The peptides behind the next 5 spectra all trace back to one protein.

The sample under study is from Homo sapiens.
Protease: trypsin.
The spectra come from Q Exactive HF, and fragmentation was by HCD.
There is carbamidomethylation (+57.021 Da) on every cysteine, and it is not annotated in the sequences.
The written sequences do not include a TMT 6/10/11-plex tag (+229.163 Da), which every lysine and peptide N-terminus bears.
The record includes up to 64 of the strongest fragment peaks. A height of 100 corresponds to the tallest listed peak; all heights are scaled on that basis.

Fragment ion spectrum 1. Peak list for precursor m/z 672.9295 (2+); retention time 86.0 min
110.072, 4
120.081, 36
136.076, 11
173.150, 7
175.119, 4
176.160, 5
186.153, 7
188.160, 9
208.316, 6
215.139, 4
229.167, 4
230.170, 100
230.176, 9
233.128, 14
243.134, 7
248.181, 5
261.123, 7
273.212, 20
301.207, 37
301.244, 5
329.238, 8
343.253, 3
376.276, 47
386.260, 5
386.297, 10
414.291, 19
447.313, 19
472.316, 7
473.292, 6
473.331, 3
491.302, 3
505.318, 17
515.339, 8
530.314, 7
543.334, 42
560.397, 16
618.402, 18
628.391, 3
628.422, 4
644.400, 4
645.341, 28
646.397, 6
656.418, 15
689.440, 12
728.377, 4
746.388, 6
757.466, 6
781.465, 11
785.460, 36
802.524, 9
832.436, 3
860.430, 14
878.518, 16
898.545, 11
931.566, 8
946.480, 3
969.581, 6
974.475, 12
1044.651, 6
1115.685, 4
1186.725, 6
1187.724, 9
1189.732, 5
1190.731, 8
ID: AIEIELAK
Certainty: very high
Close rivals: none found
Fragment assignments:
376.276	y1
447.313	y2
560.397	y3
689.440	y4
802.524	y5
931.566	y6
1044.651	y7
301.207	b1
414.291	b2
543.334	b3
656.418	b4
785.460	b5
898.545	b6
969.581	b7
273.212	a1
386.297	a2
515.339	a3
628.422	a4
757.466	a5
215.139	internal-IE-CO
243.134	internal-IE
230.170	cleaved tag

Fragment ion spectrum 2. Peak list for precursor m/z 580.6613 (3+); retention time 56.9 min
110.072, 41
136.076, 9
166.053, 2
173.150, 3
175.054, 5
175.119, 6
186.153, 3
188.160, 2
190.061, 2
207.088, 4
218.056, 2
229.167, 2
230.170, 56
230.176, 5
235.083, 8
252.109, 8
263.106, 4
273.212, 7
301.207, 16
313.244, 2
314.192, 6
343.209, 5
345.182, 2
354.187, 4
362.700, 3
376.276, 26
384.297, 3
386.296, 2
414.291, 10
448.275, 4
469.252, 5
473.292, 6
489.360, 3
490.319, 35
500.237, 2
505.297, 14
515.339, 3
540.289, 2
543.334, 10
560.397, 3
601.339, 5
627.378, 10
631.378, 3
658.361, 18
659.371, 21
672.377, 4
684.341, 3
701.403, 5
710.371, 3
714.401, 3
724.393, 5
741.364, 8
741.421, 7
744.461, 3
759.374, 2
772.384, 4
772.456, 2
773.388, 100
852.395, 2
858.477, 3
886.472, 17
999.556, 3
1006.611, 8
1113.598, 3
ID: ALEDDIINHNK
Certainty: very high
Close rivals: none found
Fragment assignments:
376.276	y1
490.319	y2
627.378	y3
314.192	y3²⁺
741.421	y4
301.207	b1
414.291	b2
543.334	b3
658.361	b4
773.388	b5
886.472	b6
999.556	b7
1113.598	b8
473.292	y2-NH3
724.393	y4-NH3
362.700	y4-NH3²⁺
273.212	a1
386.296	a2
515.339	a3
858.477	a6
252.109	internal-NH
110.072	Imm-H
230.170	cleaved tag

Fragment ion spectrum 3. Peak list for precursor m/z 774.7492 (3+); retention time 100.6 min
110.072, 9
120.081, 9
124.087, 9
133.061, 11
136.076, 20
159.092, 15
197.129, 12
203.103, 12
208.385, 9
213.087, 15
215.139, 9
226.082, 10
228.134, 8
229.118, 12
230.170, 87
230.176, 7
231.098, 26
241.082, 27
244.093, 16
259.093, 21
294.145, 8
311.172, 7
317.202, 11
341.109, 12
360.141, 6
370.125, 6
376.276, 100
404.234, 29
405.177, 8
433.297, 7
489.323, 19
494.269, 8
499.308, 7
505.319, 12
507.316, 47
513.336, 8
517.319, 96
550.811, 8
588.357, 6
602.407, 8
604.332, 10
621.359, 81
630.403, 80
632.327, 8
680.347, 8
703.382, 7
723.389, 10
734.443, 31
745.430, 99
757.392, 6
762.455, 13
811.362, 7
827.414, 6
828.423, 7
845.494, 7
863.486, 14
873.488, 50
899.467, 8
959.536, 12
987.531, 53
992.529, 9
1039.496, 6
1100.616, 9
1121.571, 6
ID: SSLLDQNLTEEEINMK
Certainty: very high
Close rivals: none found
Fragment assignments:
376.276	y1
507.316	y2
621.359	y3
734.443	y4
863.486	y5
992.529	y6
1121.571	y7
317.202	b1
404.234	b2
517.319	b3
630.403	b4
745.430	b5
873.488	b6
987.531	b7
1100.616	b8
604.332	y3-NH3
499.308	b3-H2O
489.323	a3
602.407	a4
845.494	a6
959.536	a7
197.129	internal-LT-H2O
203.103	internal-TE-CO
213.087	internal-TE-H2O
215.139	internal-LT
228.134	internal-NL
229.118	internal-LD
231.098	internal-TE
241.082	internal-EE-H2O
244.093	internal-DQ
259.093	internal-EE
360.141	internal-TEE
230.170	cleaved tag

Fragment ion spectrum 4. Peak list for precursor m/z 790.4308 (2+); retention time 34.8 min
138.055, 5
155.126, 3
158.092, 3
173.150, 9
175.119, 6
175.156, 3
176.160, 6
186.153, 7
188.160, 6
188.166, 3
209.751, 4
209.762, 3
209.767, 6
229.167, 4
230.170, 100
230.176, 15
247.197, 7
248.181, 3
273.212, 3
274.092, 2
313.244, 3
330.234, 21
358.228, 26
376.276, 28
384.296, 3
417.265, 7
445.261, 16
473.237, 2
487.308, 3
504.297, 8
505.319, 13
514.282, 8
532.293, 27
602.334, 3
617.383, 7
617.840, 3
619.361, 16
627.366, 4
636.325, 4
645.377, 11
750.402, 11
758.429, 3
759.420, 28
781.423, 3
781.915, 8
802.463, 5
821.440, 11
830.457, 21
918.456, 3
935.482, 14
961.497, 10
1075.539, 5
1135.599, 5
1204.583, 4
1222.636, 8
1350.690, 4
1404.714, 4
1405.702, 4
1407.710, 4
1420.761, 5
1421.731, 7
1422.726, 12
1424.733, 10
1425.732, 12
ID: QSSINAMNEK
Certainty: very high
Close rivals: none found
Fragment assignments:
376.276	y1
505.319	y2
619.361	y3
750.402	y4
821.440	y5
935.482	y6
1135.599	y8
1222.636	y9
358.228	b1
445.261	b2
532.293	b3
645.377	b4
759.420	b5
830.457	b6
961.497	b7
1075.539	b8
1204.583	b9
487.308	y2-H2O
602.334	y3-NH3
918.456	y6-NH3
514.282	b3-H2O
627.366	b4-H2O
330.234	a1
417.265	a2
504.297	a3
617.383	a4
802.463	a6
781.423	parent-H2O²⁺
781.915	parent-NH3²⁺
230.170	cleaved tag

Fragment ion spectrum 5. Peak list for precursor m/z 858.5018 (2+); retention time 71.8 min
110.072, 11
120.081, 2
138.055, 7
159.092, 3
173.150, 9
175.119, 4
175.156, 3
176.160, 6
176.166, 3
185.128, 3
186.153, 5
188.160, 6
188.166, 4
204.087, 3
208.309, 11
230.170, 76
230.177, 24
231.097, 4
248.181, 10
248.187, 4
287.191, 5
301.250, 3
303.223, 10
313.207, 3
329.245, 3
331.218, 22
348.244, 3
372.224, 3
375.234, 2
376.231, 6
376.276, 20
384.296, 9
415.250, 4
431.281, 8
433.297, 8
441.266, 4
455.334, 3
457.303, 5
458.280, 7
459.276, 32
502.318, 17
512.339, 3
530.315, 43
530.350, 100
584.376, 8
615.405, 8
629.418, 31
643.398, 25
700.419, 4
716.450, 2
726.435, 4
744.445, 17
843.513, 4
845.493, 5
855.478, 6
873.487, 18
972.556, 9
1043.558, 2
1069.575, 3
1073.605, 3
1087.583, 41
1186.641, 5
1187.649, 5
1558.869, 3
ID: TQALTEVDVPGK
Certainty: very high
Close rivals: none found
Fragment assignments:
376.276	y1
433.297	y2
530.350	y3
629.418	y4
843.513	y6
1073.605	y8
331.218	b1
459.276	b2
530.315	b3
643.398	b4
744.445	b5
873.487	b6
972.556	b7
1087.583	b8
1186.641	b9
512.339	y3-H2O
441.266	b2-H2O
726.435	b5-H2O
855.478	b6-H2O
1069.575	b8-H2O
303.223	a1
431.281	a2
502.318	a3
615.405	a4
716.450	a5
845.493	a6
185.128	internal-AL
231.097	internal-TE
230.170	cleaved tag
1187.649	b9 M+1

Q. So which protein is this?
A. Dystonin (DST, Q03001).